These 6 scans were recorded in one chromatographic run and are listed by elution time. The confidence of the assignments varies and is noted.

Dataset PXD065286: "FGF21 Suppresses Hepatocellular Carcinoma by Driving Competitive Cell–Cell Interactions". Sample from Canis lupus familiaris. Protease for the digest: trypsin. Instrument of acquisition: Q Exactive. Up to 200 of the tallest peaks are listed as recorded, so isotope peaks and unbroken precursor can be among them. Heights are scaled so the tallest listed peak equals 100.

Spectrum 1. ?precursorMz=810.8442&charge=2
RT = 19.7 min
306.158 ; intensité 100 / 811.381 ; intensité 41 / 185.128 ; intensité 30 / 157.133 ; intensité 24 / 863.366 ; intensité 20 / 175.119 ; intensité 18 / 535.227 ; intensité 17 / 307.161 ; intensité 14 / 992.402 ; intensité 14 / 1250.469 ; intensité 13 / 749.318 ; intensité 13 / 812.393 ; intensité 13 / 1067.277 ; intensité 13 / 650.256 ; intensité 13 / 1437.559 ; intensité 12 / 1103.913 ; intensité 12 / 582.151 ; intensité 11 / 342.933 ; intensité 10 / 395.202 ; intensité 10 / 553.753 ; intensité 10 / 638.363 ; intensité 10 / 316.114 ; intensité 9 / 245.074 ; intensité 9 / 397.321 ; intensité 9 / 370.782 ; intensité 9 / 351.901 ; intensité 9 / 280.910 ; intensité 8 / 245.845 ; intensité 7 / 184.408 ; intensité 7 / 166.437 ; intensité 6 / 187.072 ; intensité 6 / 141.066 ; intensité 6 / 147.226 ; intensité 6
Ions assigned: 157.133 a2, 175.119 y1, 185.128 b2, 187.072 internal-AD, 245.074 internal-DE, 306.158 y2, 307.161 y2 13C, 316.114 internal-ADE, 535.227 y4, 650.256 y5, 749.318 y6, 863.366 y7, 992.402 y8
Matches:
* LAADEEENVDNN(deam)MR - 0.98
Mods: deamidation on N12
Cleavages seen: 8 of 13
Measured neutral mass: 1619.674 Da

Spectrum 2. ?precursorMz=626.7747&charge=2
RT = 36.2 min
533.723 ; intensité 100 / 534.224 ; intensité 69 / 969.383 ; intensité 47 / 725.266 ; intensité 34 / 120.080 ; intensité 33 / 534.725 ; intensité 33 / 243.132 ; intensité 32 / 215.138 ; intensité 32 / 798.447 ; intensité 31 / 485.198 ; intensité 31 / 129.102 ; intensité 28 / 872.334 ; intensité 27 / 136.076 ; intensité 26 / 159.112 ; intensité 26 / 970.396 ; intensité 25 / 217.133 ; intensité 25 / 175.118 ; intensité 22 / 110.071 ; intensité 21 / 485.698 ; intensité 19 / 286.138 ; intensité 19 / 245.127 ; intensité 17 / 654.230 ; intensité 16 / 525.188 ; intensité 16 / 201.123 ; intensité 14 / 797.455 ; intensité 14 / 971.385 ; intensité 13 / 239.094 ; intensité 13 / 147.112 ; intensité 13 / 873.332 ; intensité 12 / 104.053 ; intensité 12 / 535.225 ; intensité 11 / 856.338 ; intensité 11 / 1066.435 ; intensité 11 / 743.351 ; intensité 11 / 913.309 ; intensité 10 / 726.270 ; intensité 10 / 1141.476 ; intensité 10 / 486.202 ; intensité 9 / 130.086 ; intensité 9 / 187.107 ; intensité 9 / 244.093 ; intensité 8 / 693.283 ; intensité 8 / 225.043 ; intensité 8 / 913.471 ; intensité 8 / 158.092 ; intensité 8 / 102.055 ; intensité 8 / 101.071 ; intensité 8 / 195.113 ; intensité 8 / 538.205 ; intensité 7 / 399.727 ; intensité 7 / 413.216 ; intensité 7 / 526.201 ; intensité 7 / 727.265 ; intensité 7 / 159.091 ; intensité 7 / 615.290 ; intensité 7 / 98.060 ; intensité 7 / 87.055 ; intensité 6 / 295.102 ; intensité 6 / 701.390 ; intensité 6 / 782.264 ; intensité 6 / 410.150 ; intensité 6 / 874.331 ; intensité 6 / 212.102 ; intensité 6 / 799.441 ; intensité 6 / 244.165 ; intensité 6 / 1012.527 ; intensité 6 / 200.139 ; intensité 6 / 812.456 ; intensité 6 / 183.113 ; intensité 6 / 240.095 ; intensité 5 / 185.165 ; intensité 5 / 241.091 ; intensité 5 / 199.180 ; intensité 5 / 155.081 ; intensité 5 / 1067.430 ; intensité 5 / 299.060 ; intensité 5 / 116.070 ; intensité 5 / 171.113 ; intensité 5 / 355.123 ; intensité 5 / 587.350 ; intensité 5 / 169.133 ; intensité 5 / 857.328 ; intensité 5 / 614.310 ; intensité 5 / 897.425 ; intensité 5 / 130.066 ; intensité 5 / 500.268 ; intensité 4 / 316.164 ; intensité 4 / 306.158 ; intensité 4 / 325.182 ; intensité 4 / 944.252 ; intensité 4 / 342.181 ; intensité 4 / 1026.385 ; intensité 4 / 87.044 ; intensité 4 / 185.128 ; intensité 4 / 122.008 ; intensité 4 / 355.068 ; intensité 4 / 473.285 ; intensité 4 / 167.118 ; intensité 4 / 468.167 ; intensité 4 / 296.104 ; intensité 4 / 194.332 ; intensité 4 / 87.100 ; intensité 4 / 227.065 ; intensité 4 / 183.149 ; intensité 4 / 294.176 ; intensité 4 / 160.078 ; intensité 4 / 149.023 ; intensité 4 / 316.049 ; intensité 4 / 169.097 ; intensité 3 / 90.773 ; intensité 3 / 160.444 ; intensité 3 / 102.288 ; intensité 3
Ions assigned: 102.055 immonium E, 120.080 immonium F, 158.092 y1-NH3, 159.112 a2, 169.097 b2-H2O, 175.118 y1, 187.107 b2, 244.093 internal-EGG, 316.164 internal-PFA, 342.181 internal-PPF, 413.216 internal-PPFA, 468.167 y4, 485.198 y9++, 485.698 y9++ 13C, 486.202 y9++ 13C2, 525.188 y5, 533.723 y10++, 534.224 y10++ 13C, 534.725 y10++ 13C2, 535.225 y10++ 13C3, 654.230 y6, 725.266 y7, 726.270 y7 13C, 872.334 y8, 873.332 y8 13C, 874.331 y8 13C2, 969.383 y9, 1066.435 y10, 1067.430 y10 13C
Matches:
* SVPPFAEGGSC[+45.9877]R - 0.90
Protein: mitogen-activated protein kinase kinase kinase (MAP3K5, A0A8C0M897)
Residues: 12-23
Measured neutral mass: 1251.535 Da

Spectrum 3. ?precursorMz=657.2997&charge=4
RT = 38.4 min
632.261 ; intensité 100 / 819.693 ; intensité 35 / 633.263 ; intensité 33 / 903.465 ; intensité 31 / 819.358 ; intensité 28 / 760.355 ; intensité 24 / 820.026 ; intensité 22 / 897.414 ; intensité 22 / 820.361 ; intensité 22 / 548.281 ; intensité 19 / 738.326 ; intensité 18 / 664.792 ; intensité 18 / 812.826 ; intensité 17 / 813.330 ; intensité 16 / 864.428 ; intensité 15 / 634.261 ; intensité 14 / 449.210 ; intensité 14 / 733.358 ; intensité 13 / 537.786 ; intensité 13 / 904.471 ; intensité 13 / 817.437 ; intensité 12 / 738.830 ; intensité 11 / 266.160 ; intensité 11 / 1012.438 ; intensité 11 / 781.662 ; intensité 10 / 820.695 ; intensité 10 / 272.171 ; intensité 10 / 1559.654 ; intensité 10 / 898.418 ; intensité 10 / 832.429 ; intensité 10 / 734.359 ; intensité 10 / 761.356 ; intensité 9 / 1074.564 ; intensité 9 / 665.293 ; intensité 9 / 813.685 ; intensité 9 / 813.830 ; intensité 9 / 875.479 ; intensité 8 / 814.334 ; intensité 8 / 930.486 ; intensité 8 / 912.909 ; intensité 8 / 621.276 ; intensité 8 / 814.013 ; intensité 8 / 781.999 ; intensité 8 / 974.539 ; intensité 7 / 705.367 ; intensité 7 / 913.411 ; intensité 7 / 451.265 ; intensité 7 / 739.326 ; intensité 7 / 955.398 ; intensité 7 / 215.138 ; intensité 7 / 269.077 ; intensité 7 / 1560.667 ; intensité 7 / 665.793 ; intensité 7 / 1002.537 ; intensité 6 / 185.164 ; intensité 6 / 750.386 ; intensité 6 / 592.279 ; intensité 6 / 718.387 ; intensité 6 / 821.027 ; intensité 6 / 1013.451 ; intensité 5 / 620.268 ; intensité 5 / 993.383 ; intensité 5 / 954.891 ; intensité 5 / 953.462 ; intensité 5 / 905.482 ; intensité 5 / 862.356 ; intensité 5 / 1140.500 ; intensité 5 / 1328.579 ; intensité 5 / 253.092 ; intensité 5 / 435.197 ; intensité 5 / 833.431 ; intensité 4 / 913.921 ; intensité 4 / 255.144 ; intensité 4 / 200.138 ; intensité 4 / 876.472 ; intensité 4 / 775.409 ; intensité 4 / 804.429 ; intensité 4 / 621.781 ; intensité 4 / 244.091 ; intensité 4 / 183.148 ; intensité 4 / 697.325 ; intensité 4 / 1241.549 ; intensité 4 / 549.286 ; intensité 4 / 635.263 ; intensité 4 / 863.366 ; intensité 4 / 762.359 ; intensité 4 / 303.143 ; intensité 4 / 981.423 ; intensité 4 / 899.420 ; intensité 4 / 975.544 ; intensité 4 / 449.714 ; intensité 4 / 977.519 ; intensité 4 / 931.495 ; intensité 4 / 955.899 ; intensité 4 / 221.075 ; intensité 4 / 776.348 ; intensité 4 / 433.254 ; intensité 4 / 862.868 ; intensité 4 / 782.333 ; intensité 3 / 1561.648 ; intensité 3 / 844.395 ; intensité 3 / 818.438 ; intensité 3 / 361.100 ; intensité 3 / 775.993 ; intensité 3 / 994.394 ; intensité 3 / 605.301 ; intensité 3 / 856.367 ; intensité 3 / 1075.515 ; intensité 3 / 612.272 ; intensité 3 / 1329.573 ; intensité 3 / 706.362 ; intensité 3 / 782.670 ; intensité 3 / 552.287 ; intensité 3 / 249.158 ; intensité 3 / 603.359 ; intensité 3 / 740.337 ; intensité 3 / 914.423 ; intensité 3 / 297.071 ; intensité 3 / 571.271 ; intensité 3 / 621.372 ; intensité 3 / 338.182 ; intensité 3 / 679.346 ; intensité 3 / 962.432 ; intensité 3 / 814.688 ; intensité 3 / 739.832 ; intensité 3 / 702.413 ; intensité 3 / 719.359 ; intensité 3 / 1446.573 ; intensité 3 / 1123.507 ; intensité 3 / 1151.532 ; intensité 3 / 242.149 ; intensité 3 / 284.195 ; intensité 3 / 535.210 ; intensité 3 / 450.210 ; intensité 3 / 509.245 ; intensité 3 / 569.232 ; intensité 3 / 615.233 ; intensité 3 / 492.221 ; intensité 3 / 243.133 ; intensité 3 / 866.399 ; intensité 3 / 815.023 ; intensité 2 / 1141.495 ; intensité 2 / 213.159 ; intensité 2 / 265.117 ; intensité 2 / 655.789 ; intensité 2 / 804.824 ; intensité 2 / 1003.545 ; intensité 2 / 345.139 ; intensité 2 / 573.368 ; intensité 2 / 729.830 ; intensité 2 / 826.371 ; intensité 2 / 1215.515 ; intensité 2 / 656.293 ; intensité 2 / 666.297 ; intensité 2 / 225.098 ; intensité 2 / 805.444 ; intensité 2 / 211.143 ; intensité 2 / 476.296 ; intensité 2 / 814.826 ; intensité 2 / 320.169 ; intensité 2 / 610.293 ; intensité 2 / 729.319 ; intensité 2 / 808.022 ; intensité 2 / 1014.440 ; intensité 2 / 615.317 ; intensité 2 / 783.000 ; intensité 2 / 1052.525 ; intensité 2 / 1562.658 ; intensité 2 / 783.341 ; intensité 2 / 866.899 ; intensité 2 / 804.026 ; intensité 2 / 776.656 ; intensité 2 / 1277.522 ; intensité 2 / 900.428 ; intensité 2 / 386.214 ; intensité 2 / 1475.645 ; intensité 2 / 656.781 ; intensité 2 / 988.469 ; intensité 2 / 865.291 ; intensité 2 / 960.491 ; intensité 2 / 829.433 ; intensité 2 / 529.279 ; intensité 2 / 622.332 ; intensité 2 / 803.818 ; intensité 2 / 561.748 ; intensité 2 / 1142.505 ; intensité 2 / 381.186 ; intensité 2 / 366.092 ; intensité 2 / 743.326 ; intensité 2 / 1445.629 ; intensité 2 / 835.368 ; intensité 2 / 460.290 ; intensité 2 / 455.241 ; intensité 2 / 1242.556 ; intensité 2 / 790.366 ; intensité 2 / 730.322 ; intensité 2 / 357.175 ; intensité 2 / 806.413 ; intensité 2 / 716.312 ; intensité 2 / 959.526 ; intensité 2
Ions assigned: 185.164 internal-VL-CO, 213.159 internal-VL, 225.098 internal-DH-CO, 244.091 internal-QD, 253.092 internal-DH, 255.144 y2-NH3, 266.160 internal-HK, 269.077 internal-C[+45.9877]F-CO, 272.171 y2, 284.195 b3, 297.071 internal-C[+45.9877]F, 320.169 internal-YR, 345.139 internal-TQD, 361.100 internal-PC[+45.9877]N, 381.186 internal-DHK, 386.214 y3, 433.254 internal-LYR, 435.197 internal-YRN[+0.9840], 449.210 y7++, 449.714 y7++ 13C, 492.221 internal-YRN[+0.9840]G, 509.245 internal-QDHK, 535.210 y4, 548.281 internal-LYRN[+0.9840], 549.286 internal-LYRN[+0.9840] 13C, 561.748 y9-H2O++, 603.359 b5, 612.272 y10-H2O++, 615.233 y5-NH3, 621.276 y10++, 621.781 y10++ 13C, 632.261 y5, 633.263 y5 13C, 634.261 y5 13C2, 635.263 y5 13C3, 664.792 y11++, 665.293 y11++ 13C, 665.793 y11++ 13C2, 666.297 y11++ 13C3, 718.387 b6, 729.319 y12-H2O++, 738.326 y12++, 738.830 y12++ 13C, 739.326 y12++ 13C2, 739.832 y12++ 13C3, 743.326 y6-NH3, 760.355 y6, 761.356 y6 13C, 762.359 y6 13C2, 775.409 b7, 781.662 y19+++, 781.999 y19+++ 13C, 782.333 y19+++ 13C2, 782.670 y19+++ 13C3, 803.818 y13-H2O++, 812.826 y13++, 813.330 y13++ 13C, 813.830 y13++ 13C2, 814.334 y13++ 13C3, 819.358 y20+++, 819.693 y20+++ 13C, 820.026 y20+++ 13C2, 820.361 y20+++ 13C3, 862.356 y14++, 897.414 y7, 898.418 y7 13C, 899.420 y7 13C2, 900.428 y7 13C3, 903.465 b8, 904.471 b8 13C, 905.482 b8 13C2, 954.891 y16++, 955.398 y16++ 13C, 955.899 y16++ 13C2, 974.539 a9, 975.544 a9 13C, 1002.537 b9, 1003.545 b9 13C, 1012.438 y8, 1140.500 y9, 1141.495 y9 13C, 1142.505 y9 13C2, 1151.532 b10, 1241.549 y10, 1242.556 y10 13C, 1328.579 y11, 1329.573 y11 13C, 1475.645 y12
Matches:
* AVLYRN[+0.9840]GQVC[+45.9877]FSTQDHKPC[+45.9877]NPR - 0.90
Protein: Protein phosphatase 1B (PPM1B, A0A8C0N3R5)
Residues: 154-175
Measured neutral mass: 2625.170 Da

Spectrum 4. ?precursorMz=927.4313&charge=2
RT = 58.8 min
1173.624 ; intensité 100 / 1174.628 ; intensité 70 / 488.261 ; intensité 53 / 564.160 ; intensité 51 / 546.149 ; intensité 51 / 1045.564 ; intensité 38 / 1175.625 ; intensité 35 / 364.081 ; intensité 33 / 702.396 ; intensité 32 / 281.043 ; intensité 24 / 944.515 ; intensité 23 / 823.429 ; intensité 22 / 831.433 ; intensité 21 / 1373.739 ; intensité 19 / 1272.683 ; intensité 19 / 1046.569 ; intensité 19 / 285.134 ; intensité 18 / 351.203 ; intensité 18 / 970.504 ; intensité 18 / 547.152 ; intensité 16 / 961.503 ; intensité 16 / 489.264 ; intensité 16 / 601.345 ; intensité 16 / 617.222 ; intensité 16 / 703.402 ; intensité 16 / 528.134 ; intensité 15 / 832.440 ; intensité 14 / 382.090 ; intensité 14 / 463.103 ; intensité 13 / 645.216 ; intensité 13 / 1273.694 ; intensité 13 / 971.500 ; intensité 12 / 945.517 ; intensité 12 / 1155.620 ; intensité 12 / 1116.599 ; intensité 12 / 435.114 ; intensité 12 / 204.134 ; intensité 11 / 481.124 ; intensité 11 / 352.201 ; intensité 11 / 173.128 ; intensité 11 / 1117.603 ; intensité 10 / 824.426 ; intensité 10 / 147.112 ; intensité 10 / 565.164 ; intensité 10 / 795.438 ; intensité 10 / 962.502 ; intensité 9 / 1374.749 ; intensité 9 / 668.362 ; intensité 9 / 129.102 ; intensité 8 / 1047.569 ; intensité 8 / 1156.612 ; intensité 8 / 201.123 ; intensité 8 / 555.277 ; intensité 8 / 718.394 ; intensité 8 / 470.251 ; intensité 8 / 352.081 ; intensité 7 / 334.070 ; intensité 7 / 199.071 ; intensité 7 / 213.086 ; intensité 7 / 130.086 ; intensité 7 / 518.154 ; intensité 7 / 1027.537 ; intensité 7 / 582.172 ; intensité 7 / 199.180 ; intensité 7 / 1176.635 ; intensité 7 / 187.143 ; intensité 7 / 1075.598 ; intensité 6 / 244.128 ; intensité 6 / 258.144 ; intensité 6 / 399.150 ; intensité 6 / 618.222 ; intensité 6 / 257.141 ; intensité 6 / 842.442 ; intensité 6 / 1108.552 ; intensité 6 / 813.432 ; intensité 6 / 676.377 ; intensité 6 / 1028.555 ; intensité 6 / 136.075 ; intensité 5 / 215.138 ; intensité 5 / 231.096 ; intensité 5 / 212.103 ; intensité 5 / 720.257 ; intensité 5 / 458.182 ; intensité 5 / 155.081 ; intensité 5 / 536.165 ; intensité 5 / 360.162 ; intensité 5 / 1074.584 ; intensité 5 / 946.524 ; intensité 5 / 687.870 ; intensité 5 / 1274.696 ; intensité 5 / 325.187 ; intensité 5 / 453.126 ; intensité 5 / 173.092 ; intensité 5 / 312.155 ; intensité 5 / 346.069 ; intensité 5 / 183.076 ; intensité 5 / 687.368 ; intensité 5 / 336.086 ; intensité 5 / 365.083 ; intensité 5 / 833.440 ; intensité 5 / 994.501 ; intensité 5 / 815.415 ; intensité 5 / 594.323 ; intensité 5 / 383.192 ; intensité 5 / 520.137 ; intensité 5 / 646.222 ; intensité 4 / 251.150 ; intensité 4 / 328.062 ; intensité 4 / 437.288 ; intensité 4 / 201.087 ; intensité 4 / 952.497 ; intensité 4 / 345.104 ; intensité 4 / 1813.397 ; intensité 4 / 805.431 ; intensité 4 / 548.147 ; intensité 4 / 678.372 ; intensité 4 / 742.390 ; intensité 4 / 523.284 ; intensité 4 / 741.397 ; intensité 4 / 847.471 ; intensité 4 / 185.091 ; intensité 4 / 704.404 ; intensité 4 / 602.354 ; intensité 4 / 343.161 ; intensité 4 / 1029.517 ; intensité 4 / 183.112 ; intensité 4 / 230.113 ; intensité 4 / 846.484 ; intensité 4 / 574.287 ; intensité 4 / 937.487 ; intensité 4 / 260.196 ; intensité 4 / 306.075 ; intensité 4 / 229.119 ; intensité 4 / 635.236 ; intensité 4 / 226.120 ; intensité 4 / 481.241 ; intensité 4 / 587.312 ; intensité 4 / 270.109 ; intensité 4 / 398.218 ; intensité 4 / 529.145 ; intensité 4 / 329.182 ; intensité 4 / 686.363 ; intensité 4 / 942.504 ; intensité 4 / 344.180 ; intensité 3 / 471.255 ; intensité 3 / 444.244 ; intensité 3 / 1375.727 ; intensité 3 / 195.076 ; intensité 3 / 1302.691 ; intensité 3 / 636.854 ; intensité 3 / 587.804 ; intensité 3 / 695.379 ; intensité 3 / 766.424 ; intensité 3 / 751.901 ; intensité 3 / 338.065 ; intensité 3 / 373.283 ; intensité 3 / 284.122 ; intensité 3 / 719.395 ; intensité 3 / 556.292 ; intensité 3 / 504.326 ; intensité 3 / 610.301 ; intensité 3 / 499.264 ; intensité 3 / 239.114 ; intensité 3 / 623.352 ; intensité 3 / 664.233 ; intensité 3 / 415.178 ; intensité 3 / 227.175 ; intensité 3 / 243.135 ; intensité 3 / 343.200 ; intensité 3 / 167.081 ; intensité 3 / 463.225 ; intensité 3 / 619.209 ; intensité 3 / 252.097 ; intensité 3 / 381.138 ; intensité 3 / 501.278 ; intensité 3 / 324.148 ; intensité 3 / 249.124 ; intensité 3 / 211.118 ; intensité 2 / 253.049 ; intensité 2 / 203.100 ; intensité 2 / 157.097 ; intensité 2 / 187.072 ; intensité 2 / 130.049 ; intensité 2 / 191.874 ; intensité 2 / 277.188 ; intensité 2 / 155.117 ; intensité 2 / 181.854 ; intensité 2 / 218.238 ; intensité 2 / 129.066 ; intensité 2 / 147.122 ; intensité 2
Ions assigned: 129.066 internal-GA, 129.102 y1-H2O, 130.086 y1-NH3, 147.112 y1, 157.097 internal-VG, 173.092 a2, 173.128 internal-TV-CO, 183.076 b2-H2O, 183.112 internal-TV-H2O, 187.143 internal-TL-CO, 201.087 b2, 201.123 internal-TV, 203.100 internal-ET-CO, 204.134 y2, 212.103 internal-GAT-H2O, 213.086 internal-ET-H2O, 215.138 internal-TL, 230.113 internal-GAT, 231.096 internal-ET, 243.135 internal-LE, 251.150 internal-LH, 253.049 internal-C[+47.9847]E-CO, 257.141 internal-HF-CO, 258.144 internal-TVG, 281.043 internal-C[+47.9847]E, 285.134 internal-HF, 329.182 internal-TVGA, 334.070 b3-H2O, 343.200 internal-GATL, 344.180 internal-TLE, 351.203 y3, 352.081 b3, 364.081 internal-C[+47.9847]ET-H2O, 365.083 internal-C[+47.9847]ET-H2O 13C, 382.090 internal-C[+47.9847]ET, 398.218 internal-LHF, 453.126 a4, 470.251 y4-H2O, 471.255 y4-H2O 13C, 481.124 b4, 481.241 internal-ETLH, 488.261 y4, 489.264 y4 13C, 499.264 internal-TLHF, 523.284 y9++, 564.160 b5-H2O, 565.164 b5-H2O 13C, 582.172 b5, 587.312 y11++, 601.345 y5, 636.854 y12++, 678.372 y13-H2O++, 687.368 y13++, 687.870 y13++ 13C, 702.396 y6, 703.402 y6 13C, 704.404 y6 13C2, 720.257 b7-H2O, 751.901 y14++, 813.432 y7-H2O, 831.433 y7, 832.440 y7 13C, 833.440 y7 13C2, 944.515 y8, 945.517 y8 13C, 946.524 y8 13C2, 1045.564 y9, 1046.569 y9 13C, 1047.569 y9 13C2, 1116.599 y10, 1117.603 y10 13C, 1155.620 y11-H2O, 1173.624 y11, 1174.628 y11 13C, 1175.625 y11 13C2, 1176.635 y11 13C3, 1272.683 y12, 1273.694 y12 13C, 1274.696 y12 13C2, 1373.739 y13, 1374.749 y13 13C
Matches:
* EAC[+47.9847]ETVGATLETLHFGK - 0.40
Measured neutral mass: 1852.848 Da

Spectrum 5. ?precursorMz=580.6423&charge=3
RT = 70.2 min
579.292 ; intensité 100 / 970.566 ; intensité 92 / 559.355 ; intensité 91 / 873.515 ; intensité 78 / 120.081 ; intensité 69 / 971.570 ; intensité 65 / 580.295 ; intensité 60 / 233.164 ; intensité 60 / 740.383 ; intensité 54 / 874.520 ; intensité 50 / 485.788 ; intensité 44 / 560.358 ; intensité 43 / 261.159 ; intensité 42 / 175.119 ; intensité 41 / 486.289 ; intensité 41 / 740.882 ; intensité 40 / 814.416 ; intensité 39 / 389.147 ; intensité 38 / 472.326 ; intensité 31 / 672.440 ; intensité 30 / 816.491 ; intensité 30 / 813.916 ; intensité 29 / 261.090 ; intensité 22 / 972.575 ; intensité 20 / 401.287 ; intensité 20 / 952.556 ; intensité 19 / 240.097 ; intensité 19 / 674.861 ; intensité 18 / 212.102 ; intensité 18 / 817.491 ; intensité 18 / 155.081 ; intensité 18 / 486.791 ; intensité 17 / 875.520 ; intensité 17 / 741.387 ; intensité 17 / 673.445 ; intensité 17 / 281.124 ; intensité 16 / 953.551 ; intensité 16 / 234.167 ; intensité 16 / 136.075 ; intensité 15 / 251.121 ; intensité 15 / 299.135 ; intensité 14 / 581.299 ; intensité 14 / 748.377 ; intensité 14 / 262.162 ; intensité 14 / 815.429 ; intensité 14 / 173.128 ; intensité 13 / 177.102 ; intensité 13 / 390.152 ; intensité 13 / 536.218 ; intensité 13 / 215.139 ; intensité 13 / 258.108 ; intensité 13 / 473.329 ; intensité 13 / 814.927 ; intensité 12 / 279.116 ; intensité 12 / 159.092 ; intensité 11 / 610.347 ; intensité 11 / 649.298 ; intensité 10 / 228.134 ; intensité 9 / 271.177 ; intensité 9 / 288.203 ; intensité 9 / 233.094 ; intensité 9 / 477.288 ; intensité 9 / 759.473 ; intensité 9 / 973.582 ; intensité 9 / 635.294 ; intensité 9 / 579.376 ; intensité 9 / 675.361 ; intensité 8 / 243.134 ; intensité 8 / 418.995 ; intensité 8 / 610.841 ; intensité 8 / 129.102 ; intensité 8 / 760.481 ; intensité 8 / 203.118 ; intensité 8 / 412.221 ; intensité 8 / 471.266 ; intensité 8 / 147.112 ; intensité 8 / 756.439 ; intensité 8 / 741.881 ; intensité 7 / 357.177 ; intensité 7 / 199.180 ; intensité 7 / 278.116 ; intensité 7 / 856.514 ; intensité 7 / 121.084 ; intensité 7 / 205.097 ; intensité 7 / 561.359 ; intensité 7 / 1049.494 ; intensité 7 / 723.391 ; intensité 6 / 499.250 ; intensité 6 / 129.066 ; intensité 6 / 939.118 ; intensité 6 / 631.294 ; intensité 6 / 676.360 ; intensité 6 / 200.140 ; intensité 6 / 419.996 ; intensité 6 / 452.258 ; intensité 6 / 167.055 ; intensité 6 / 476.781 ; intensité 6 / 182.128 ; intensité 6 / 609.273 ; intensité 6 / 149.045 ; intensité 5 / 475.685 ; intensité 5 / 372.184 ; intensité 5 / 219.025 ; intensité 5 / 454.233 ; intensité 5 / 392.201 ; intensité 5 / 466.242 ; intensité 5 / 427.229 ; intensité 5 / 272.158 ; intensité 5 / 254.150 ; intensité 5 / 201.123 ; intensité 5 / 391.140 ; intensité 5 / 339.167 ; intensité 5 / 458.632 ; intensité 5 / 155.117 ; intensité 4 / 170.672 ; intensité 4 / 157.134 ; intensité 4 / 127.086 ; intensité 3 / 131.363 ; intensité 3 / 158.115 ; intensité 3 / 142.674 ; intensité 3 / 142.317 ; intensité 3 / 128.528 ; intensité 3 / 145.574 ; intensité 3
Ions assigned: none made
Matches: not identified
Measured neutral mass: 1738.905 Da

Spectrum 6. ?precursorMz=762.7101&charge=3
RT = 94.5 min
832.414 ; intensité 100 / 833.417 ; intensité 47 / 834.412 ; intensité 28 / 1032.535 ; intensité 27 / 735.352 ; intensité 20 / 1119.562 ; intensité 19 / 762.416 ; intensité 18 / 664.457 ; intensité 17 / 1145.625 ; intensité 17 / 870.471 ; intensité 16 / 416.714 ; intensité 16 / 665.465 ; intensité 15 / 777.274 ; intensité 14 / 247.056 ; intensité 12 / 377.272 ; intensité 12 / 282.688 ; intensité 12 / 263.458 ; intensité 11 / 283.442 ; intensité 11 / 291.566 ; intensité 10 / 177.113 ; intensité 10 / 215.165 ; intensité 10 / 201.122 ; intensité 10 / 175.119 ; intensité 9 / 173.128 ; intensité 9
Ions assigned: 173.128 internal-LS-CO, 175.119 y1, 201.122 internal-LS, 247.056 internal-PC[+45.9877], 416.714 y7++, 735.352 y6, 832.414 y7, 833.417 y7 13C, 1032.535 y9, 1145.625 y10
Matches:
* GMYGIENEVFLSLPC[+45.9877]ILNAR at M+1 - 0.90
Protein: L-lactate dehydrogenase (LDHB, A0A8C0Z6I0)
Residues: 280-299
Measured neutral mass: 2285.108 Da (M+1 peak)